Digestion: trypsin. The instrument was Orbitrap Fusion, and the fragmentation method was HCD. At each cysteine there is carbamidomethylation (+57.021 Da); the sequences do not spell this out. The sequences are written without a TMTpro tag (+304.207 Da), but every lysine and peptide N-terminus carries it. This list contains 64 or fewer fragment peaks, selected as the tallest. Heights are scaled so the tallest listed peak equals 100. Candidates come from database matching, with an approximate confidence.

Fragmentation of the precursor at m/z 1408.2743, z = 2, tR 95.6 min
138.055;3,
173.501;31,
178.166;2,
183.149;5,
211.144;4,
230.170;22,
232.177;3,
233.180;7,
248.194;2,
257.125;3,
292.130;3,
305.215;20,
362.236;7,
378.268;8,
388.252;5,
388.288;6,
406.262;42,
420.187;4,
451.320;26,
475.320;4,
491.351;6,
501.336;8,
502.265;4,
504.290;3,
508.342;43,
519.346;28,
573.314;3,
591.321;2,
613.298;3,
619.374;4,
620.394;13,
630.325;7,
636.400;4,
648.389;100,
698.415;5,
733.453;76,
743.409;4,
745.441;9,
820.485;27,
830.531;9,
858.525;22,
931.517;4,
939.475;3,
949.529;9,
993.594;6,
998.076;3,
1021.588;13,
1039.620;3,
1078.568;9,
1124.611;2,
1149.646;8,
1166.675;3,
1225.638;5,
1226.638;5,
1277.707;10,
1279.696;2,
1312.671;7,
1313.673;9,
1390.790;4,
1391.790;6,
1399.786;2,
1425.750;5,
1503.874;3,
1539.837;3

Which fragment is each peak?
451.32 → y1
508.34 → y2
636.40 → y3
733.45 → y4
820.49 → y5
949.53 → y6
1078.57 → y7
1225.64 → y8
1312.67 → y9
1425.75 → y10
406.26 → b1
519.35 → b2
648.39 → b3
745.44 → b4
858.53 → b5
1021.59 → b6
1149.65 → b7
1277.71 → b8
1390.79 → b9
1503.87 → b10
619.37 → y3-NH3
931.52 → y6-H2O
501.34 → b2-H2O
378.27 → a1
491.35 → a2
620.39 → a3
830.53 → a5
993.59 → a6
183.15 → int PL-CO
211.14 → int PL
257.13 → int QQ
292.13 → int YQ
420.19 → int YQQ
502.27 → int PLYQ
630.33 → int PLYQQ
743.41 → int PLYQQL
305.22 → whole tag
1226.64 → y8 isotope
1313.67 → y9 isotope
1391.79 → b9 isotope

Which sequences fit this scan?
TLEPLYQQLLSFEESPQGK
Conf.: 99%

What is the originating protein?
Regulating synaptic membrane exocytosis protein 2 (Rims2, Q9JIS1), residues 1462 to 1480.